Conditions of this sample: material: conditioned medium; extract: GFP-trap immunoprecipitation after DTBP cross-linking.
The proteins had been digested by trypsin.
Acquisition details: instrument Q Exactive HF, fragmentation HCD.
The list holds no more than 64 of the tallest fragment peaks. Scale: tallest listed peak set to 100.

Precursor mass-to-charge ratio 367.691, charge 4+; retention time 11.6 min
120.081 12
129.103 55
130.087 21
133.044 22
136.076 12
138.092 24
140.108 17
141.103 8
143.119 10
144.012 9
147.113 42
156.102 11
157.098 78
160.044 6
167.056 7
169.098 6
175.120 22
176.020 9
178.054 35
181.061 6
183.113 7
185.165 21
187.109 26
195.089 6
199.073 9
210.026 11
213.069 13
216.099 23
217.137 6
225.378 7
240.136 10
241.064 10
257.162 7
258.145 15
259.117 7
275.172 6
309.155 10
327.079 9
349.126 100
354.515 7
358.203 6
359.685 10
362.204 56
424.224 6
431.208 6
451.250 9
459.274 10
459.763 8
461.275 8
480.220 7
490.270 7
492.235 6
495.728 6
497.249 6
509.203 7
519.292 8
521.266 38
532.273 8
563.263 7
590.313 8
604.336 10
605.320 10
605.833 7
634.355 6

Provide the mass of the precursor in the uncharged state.
First m/z − 1.00728, then × 4: 1466.735 Da.

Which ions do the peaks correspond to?
147.113 is y(1), 275.172 is y(2), 138.092 is y(2)^2, 362.204 is y(3), 461.275 is y(4), 590.313 is y(5), 605.833 is y(11)^2, 129.103 is y(1)-H2O, 130.087 is y(1)-NH3, 257.162 is y(2)-H2O, 258.145 is y(2)-NH3, 431.208 is b(8)-NH3^2, 495.728 is b(9)-NH3^2, 133.044 is a(1)

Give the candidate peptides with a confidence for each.
C(cam)PAGHKLNEVSQK
Confidence: 99%

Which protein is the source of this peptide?
Fibrillin-1 (FBN1, P35555), residues 273 to 285.